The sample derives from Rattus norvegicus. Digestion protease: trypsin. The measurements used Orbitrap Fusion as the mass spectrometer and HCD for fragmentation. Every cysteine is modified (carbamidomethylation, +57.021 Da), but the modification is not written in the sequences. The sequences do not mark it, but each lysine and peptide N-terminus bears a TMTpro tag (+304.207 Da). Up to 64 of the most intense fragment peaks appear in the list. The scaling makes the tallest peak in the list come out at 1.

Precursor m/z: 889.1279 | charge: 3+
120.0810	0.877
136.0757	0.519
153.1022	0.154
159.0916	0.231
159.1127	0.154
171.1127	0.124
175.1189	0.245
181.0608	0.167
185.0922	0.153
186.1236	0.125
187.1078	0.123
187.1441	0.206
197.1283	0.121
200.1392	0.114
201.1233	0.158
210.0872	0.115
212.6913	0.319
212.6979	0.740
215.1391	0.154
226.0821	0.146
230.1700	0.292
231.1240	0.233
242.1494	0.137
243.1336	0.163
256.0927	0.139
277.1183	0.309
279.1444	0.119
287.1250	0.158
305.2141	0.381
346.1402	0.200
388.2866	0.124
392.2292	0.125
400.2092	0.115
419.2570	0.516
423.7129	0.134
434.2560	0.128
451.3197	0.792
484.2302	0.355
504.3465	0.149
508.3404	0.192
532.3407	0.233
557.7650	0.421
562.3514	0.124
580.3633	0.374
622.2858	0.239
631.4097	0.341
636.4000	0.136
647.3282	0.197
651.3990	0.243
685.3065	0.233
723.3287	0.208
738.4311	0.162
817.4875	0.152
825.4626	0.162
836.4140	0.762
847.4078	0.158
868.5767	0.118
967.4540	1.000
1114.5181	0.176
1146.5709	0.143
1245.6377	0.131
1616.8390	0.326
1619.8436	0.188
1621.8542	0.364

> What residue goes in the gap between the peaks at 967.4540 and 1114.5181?
They sit 147.0641 apart, and that matches phenylalanine (F) (residue mass 147.0684).

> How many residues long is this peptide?
It has 19 residues.

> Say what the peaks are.
451.3197 y1 +K
580.3633 y2 +E
651.3990 y3 +A
738.4311 y4 +S
825.4626 y5 +S
434.2560 b1 +E
723.3287 b3 +EC
836.4140 b4 +L
967.4540 b5 +M
1114.5181 b6 +F
562.3514 y2-H2O
242.1494 internal AVA
120.0810 imm F
305.2141 intact tag

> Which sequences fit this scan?
EECLMFESGAVAVLSSAEK
Probability correct: 99%
Probable second peptide in the scan: NIVWIAECIAQR, 2+, precursor 888.99. Ions: y1 175.1189, b2 532.3407, b3 631.4097, y5 647.3282, b4 817.4875, y7 847.4078, y9 1146.5709, y10 1245.6377